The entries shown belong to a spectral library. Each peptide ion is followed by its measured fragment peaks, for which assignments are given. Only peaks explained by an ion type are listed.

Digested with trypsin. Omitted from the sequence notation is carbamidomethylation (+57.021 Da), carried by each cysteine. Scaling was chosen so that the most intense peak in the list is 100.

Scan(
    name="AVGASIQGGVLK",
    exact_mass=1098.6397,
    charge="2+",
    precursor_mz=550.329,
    mzs=[143.124,171.114,216.105,228.145,243.113,260.204,342.185,368.198,386.221,416.297,473.322,584.337,601.369,714.442,801.493,872.533,929.562],
    intensities=[100,26,31,63,26,36,24,16,17,26,78,54,48,16,34,10,68],
    label=["a2+","b2+","internal GAS","b3+","internal QGG","y2+","internal QGGV","b5-H2O+","b5+","y4+","y5+","y6-NH3+","y6+","y7+","y8+","y9+","y10+"]
)
ID confidence: 0.99